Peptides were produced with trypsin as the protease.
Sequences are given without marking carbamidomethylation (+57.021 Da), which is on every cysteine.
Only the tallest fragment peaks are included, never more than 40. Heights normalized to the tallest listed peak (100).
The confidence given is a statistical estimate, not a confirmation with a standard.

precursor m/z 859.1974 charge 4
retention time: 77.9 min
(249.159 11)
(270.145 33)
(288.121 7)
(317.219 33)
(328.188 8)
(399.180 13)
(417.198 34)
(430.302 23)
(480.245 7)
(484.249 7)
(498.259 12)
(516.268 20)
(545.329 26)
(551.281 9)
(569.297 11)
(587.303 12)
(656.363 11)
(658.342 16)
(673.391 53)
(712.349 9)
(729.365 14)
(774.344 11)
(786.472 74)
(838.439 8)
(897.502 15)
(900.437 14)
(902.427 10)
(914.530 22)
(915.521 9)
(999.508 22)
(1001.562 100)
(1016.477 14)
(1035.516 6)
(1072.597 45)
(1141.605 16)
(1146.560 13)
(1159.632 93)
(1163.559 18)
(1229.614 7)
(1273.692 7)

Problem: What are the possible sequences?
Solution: STVEVAAQNVFNKPNGAFTGEISASQLQDLGIK - almost certain

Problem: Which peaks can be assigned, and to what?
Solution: 317.219 (y3) | 430.302 (y4) | 545.329 (y5) | 673.391 (y6) | 786.472 (y7) | 914.530 (y8) | 1001.562 (y9) | 1072.597 (y10) | 1159.632 (y11) | 417.198 (b4) | 516.268 (b5) | 587.303 (b6) | 658.342 (b7) | 900.437 (b9) | 999.508 (b10) | 656.363 (y6-NH3) | 897.502 (y8-NH3) | 270.145 (b3-H2O) | 498.259 (b5-H2O) | 569.297 (b6-H2O) | 288.121 (int(TGE)) | 328.188 (int(VEV))